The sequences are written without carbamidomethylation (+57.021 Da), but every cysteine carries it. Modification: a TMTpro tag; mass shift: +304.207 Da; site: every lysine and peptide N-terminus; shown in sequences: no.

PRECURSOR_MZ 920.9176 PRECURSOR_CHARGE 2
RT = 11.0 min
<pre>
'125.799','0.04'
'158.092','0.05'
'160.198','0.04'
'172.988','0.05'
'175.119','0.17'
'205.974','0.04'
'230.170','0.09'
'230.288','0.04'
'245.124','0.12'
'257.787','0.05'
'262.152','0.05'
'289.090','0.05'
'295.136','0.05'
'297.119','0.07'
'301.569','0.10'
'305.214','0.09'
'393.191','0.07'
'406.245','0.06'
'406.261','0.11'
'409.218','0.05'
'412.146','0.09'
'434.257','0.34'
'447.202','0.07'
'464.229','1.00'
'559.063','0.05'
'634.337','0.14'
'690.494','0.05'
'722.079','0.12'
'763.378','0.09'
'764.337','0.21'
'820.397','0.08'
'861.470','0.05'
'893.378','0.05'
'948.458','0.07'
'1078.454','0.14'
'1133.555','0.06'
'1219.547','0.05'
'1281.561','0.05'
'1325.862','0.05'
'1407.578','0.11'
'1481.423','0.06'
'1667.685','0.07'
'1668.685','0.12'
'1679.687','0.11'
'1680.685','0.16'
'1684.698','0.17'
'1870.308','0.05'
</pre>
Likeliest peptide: EAEEGQEGQDAMSR - 99%
Chemical formula: C66[13C]7H118N20[15N]2O31S; Theoretical neutral mass: 1839.8230 Da; Share of listed intensity explained: 58%; Backbone bonds with an ion: 10 of 13; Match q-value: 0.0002; Protein match: Protein unc-13 homolog A (Unc13a, Q62768); Organism: Rattus norvegicus; Precursor neutral mass: 1839.821 Da
Fragment matches: 158.09 [y1-NH3], 175.12 [y1], 245.12 [y2-NH3], 262.15 [y2], 305.21 [intact tag], 393.19 [y3], 406.26 [a1], 434.26 [b1], 464.23 [y4], 634.34 [b3], 763.38 [b4], 764.34 [y7], 820.40 [b5], 893.38 [y8], 948.46 [b6], 1078.45 [y10], 1407.58 [y13]

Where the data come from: Source species: Rattus norvegicus. Recorded for this sample: material: whole brain. Protease used: trypsin. The spectra come from Orbitrap Fusion, and fragmentation was by HCD.